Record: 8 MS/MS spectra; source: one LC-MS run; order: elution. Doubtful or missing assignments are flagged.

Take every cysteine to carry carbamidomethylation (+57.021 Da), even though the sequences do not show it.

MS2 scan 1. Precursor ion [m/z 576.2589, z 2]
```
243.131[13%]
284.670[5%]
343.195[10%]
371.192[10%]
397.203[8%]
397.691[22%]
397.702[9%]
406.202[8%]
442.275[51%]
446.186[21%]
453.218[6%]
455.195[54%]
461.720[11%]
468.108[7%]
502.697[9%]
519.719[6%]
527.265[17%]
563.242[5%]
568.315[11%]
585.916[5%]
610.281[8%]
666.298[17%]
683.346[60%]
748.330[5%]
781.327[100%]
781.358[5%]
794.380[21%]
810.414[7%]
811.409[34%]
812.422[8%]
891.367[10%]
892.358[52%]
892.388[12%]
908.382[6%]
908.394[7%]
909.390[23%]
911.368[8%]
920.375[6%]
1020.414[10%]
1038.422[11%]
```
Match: ELQDQVPS(ph)R
Confidence: 30%
Observed mass: 1150.503 Da
Fragment ions:
- y6, 781.327
- y6-H3PO4, 683.346
- y7²⁺, 455.195
- y7-NH3, 892.358
- y7-H3PO4, 811.409
- y7, 909.390
- y7-H2O²⁺, 446.186
- p-H3PO4²⁺, 527.265
- y5, 666.298
- b2, 243.131
- y5-H3PO4, 568.315
- y7-H2O, 891.367
- b3, 371.192
- a3, 343.195
- y7-H3PO4²⁺, 406.202
- b7, 810.414

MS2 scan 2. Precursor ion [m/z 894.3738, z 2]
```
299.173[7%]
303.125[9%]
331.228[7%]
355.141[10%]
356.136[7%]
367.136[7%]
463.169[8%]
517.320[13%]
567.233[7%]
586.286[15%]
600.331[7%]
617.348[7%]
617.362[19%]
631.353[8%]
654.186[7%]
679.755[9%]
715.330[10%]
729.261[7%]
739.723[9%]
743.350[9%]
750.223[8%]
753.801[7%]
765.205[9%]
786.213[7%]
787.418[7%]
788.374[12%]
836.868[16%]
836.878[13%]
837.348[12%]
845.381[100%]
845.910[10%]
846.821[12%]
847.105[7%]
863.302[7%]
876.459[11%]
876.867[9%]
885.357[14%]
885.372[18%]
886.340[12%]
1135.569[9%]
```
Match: no reliable match
Observed mass: 1786.733 Da

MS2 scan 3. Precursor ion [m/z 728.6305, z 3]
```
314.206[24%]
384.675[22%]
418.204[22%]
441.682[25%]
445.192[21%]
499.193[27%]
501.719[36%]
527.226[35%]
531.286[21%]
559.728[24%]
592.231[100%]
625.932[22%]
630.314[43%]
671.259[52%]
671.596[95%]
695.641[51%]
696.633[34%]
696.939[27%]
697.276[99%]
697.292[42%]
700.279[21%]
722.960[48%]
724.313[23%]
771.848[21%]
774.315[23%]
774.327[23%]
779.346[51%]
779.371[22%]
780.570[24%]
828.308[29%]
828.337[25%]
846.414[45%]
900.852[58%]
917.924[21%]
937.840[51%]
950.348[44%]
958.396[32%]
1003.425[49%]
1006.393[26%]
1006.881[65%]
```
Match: unassigned
Observed mass: 2182.870 Da

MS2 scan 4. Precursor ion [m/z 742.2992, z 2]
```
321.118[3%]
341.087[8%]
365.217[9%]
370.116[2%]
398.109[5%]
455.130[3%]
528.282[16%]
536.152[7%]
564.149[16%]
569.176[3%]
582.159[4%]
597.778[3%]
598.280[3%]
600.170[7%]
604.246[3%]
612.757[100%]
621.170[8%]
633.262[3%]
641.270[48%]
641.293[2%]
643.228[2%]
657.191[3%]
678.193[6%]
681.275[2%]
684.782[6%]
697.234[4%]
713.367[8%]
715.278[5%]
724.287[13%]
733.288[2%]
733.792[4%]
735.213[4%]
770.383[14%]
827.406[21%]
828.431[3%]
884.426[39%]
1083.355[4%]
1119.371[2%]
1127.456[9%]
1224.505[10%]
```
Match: no confident match
Observed mass: 1482.584 Da

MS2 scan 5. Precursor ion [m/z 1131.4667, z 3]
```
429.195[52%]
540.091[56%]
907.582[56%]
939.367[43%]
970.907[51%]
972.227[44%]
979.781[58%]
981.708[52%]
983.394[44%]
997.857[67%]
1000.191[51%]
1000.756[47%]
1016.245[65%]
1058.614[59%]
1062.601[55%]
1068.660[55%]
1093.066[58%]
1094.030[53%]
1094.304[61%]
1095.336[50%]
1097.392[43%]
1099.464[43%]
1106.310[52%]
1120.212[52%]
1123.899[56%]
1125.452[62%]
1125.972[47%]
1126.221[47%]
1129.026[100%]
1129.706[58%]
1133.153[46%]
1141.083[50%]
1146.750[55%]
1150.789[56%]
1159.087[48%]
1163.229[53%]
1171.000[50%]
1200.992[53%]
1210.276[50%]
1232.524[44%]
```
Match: unassigned
Observed mass: 3391.378 Da

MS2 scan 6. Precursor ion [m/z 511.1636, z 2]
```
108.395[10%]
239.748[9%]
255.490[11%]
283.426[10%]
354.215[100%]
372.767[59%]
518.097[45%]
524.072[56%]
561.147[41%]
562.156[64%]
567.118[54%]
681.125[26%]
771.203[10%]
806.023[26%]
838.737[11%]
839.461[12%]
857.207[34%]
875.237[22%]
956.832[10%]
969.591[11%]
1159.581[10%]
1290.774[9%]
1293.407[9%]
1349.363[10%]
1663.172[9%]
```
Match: none found
Observed mass: 1020.313 Da

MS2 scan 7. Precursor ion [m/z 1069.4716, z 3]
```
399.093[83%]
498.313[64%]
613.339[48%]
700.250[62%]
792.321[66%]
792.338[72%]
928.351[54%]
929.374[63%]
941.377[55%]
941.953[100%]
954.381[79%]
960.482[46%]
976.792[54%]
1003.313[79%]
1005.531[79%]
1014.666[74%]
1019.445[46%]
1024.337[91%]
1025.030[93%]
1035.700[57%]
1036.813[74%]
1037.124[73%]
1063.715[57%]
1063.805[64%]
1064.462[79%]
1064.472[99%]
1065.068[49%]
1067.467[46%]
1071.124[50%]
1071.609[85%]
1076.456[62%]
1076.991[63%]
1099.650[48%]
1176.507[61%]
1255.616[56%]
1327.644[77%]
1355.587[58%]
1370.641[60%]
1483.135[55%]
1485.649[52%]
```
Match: no confident match
Observed mass: 3205.393 Da

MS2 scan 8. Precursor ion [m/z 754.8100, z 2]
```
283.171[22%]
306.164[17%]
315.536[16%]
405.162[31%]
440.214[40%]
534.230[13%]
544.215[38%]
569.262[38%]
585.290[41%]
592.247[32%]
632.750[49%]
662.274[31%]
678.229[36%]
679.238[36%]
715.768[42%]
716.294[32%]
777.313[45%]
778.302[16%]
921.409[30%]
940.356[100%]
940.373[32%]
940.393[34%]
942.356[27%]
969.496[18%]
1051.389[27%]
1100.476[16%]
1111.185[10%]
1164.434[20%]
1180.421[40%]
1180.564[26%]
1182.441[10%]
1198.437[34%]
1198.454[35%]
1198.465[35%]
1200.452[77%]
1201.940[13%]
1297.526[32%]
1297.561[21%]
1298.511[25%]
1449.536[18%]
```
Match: no peptide assigned
Observed mass: 1507.605 Da

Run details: Sample from Homo sapiens. The sample: strain: HEK293T; material: cell lysate; extract: TiO2 phosphopeptide enrichment. Proteins were proteolysed with trypsin.